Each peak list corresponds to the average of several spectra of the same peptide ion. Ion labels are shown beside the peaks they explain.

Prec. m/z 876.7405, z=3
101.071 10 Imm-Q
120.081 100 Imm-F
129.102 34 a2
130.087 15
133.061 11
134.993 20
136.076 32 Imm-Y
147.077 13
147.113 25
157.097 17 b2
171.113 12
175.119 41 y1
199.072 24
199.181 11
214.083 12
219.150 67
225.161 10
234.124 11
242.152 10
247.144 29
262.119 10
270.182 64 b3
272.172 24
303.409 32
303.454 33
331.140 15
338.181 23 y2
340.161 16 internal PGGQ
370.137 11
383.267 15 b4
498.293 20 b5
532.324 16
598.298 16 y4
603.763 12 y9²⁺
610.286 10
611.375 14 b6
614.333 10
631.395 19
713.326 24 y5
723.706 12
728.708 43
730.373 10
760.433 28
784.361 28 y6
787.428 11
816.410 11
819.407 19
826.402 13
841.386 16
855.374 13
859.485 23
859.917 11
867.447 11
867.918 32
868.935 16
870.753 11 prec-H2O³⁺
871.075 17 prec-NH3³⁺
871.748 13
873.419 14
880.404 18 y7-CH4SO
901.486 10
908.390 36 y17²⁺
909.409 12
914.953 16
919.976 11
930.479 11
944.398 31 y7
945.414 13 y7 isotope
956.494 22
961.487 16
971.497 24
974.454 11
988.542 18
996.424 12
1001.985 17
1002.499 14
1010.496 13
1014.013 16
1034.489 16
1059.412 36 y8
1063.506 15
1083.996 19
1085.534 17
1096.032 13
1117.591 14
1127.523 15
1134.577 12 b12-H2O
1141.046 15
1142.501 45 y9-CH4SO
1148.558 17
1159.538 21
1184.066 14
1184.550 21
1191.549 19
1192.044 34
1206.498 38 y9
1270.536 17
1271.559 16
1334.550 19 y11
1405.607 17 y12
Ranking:
#1 GVLLDIDSPGGQAAGAFDC(cam)ADM(ox)IYR, 0.99
Modified residues: carbamidomethylation on C19 and oxidation on M22
Monoisotopic mass: 2627.1996 Da

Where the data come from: Organism(s): Escherichia coli. Fragmentation technique: HCD.